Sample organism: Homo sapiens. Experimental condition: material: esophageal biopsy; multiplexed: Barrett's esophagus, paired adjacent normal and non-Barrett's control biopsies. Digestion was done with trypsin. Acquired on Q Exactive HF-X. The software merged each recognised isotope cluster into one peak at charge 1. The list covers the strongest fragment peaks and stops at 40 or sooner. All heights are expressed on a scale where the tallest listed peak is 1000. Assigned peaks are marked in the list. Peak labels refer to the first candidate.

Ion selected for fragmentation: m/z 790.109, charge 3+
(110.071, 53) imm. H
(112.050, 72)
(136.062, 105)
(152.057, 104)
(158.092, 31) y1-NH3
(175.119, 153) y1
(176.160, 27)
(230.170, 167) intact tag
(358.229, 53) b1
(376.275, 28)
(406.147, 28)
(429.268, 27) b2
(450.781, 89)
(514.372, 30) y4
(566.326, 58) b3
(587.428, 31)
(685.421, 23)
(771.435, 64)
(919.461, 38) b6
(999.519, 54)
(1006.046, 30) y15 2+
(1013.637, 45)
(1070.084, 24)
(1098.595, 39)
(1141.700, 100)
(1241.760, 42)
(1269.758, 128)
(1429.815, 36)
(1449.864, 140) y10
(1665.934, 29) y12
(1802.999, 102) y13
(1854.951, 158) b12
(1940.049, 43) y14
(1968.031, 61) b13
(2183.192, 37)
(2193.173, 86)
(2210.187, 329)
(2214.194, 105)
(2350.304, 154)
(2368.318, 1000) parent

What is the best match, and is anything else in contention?
[TMT6plex]-QAHHTDK[TMT6plex]FSSQELILR
Match confidence: confident